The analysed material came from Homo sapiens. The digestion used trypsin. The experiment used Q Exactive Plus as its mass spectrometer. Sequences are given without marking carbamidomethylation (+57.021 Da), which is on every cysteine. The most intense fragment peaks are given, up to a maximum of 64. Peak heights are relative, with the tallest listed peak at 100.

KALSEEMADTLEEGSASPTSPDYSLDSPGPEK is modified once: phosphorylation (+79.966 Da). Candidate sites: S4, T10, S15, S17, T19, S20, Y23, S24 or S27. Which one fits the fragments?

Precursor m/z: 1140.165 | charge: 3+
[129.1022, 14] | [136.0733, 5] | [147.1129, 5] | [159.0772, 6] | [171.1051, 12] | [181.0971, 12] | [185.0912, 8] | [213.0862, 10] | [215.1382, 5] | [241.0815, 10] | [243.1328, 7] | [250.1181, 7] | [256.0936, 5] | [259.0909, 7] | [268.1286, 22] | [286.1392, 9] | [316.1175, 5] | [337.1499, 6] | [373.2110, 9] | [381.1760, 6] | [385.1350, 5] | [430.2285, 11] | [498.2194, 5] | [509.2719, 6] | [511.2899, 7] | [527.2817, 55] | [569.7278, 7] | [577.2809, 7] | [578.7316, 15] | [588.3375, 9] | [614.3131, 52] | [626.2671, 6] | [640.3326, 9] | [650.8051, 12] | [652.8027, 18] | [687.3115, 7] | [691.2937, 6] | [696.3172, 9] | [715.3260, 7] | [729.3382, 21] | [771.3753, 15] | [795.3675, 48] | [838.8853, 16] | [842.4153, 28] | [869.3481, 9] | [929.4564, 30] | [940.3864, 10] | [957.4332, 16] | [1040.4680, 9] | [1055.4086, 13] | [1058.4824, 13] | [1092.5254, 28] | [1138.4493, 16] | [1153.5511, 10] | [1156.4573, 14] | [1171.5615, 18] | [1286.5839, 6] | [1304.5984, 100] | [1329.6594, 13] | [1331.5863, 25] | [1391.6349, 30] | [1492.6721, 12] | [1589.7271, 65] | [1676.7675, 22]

Localized to S4: KALS[Phospho]EEMADTLEEGSASPTSPDYSLDSPGPEK. The signal assigned to b7+ at 869.3481, b8+ at 940.3864 and b9+ at 1055.4086 is compatible with S4 and not with T10. Placement on S4 fits b10++ at 578.7316, b9+ at 1055.4086 and b10+ at 1156.4573; placement on S15 does not. With the modification on S4 there is a fit to b10++ at 578.7316, y16++ at 838.8853 and y16+ at 1676.7675; with it on S17 there is not.

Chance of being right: 0.99
Annotated peaks: y1-H2O+ 129.10 | immonium Y 136.07 | y1+ 147.11 | int. SA 159.08 | int. SP 185.09 | int. PD 213.09 | int. TL 215.14 | int. EE-H2O 241.08 | int. LE 243.13 | int. EE 259.09 | int. SPT-H2O 268.13 | int. SPT 286.14 | y3+ 373.21 | int. PGPE 381.18 | y4+ 430.23 | int. PTSPD 498.22 | y5-H2O+ 509.27 | b5-H3PO4+ 511.29 | y5+ 527.28 | b10-H2O++ 569.73 | b10++ 578.73 | y6+ 614.31 | b11-H2O++ 626.27 | b6-H3PO4+ 640.33 | b12-H3PO4++ 650.81 | y12++ 652.80 | y13-H2O++ 687.31 | int. PDYSLD 691.29 | y13++ 696.32 | b13-H3PO4++ 715.33 | y7+ 729.34 | b7-H3PO4+ 771.38 | y15++ 795.37 | y16++ 838.89 | y8+ 842.42 | b7+ 869.35 | y9+ 929.46 | b8+ 940.39 | b9-H3PO4+ 957.43 | b9+ 1055.41 | b10-H3PO4+ 1058.48 | y10+ 1092.53 | b10-H2O+ 1138.45 | b10+ 1156.46 | b11-H3PO4+ 1171.56 | y12-H2O+ 1286.58 | y12+ 1304.60 | y13+ 1391.63 | y14+ 1492.67 | y15+ 1589.73 | y16+ 1676.77